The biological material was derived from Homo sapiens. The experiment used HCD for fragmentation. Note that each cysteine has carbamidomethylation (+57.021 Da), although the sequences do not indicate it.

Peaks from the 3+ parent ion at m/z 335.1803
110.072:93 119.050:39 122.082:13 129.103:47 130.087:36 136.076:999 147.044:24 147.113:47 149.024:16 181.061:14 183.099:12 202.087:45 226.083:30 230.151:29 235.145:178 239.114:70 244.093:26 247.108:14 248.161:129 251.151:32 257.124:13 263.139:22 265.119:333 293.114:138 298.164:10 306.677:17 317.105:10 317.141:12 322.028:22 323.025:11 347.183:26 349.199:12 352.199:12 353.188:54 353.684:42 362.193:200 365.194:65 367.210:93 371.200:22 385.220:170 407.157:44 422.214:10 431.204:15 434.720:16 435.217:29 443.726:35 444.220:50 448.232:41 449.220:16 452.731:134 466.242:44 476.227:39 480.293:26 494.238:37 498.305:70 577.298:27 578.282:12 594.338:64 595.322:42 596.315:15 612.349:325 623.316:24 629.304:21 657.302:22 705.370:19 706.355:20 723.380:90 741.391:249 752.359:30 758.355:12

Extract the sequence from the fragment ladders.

For the precursor at m/z 335.1803 in charge state 3+, the neutral mass is 1002.519 Da.

y ladder, starting at 19.018 for water plus a proton, read from the C-terminus:
y1 147.113: +128.095 = K
y2 248.161: +101.048 = T
y3 385.220: +137.059 = H
y4 498.305: +113.085 = L/I
y5 612.349: +114.044 = N
y6 741.391: +129.042 = E
Subtracting the last y ion from MH+: 262.14 = a gap, perhaps V + Y

Partial sequence: [262.14]ENLHTK. L = Leu or Ile.

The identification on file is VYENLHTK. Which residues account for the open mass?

Gap 262.14 -> VY (262.132)
The whole peptide comes to 1002.513 Da, against 1002.519 measured.

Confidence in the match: high
Assigned peaks: {"immonium Y": 136.08, "int YE-CO": 265.12, "y5": 612.35, "y6": 741.39, "y6-H2O++": 362.19, "a2": 235.15, "y3": 385.22, "int YE": 293.11, "y7++": 452.73, "y2": 248.16, "immonium H": 110.07, "y3-H2O": 367.21, "y6-H2O": 723.38, "y4": 498.31, "int HT": 239.11, "int NLH": 365.19, "y5-H2O": 594.34, "y7-NH3++": 444.22, "y1-H2O": 129.10, "y1": 147.11, "int YEN": 407.16, "int NLHT": 466.24, "y5-NH3": 595.32, "int ENLH": 494.24, "y1-NH3": 130.09, "y7-H2O++": 443.73, "int LH": 251.15, "int EN-H2O": 226.08, "y2-H2O": 230.15, "y4-H2O": 480.29, "int EN": 244.09, "b2": 263.14, "y6++": 371.20, "y5++": 306.68, "int LHT": 352.20, "y5-NH3++": 298.16}